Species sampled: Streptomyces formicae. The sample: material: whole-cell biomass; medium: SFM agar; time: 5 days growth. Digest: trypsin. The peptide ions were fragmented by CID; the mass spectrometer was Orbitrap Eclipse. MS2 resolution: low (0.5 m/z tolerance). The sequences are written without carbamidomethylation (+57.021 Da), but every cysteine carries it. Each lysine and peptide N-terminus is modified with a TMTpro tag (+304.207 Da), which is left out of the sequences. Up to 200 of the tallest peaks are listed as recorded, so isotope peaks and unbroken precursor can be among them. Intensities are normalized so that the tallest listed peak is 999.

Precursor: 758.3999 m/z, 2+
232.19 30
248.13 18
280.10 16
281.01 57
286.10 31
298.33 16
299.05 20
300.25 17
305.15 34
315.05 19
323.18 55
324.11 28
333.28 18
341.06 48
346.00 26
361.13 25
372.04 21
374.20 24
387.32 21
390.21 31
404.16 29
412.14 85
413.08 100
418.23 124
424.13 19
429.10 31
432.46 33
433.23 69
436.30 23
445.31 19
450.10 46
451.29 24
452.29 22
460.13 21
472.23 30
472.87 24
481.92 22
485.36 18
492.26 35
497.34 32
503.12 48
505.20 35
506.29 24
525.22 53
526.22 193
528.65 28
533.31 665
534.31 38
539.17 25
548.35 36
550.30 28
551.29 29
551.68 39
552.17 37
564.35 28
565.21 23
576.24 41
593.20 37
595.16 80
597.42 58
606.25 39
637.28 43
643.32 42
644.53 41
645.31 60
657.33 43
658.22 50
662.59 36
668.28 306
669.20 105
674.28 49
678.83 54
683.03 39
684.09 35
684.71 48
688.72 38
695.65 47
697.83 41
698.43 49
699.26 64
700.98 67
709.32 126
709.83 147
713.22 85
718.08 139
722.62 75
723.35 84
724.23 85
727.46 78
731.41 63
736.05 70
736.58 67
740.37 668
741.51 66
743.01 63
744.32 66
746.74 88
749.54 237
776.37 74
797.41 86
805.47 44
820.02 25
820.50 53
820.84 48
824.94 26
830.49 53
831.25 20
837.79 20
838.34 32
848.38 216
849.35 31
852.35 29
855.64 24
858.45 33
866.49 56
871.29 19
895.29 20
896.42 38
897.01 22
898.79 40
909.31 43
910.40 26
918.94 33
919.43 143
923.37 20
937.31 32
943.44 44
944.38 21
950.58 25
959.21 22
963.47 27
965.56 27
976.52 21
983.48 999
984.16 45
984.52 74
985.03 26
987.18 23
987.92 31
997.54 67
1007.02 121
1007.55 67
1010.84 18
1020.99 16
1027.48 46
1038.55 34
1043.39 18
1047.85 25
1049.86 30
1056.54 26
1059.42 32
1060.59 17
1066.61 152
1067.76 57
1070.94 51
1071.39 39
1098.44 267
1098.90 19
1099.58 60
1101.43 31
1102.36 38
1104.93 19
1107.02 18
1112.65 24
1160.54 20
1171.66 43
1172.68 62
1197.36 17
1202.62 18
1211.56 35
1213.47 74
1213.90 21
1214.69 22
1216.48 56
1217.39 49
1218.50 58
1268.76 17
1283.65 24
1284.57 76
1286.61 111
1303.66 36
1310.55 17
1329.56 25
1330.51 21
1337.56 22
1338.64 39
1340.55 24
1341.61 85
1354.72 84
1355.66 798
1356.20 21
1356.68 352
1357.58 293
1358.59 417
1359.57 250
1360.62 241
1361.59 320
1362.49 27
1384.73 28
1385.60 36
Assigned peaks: y4 450.10; y6 668.28; y7 797.41; y8 983.48; y9 1098.44; b1 418.23; b2 533.31; b4 848.38; b5 919.43; b6 1066.61; b8 1284.57; b9 1341.61; y3-17 286.10; precursor-18(2+) 749.54; b2 M+1 534.31; y6 M+1 669.20; b4 M+1 849.35; b6 M+1 1067.76
Proposed peptide: LDWEAFFAGR (secure, 99%)
PTMs: only the fixed ones | Elemental formula: C66[13C]7H103N15[15N]2O18 | Precursor error: +0.7 ppm | Bonds covered: 8 of 9 | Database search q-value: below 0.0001 | Protein match: Malonyl CoA-acyl carrier protein transacylase (KY5_7337, A0A291QLM9) | Protein positions: 4118-4127 | Taxon: Streptomyces formicae | Precursor neutral mass: 1514.785 Da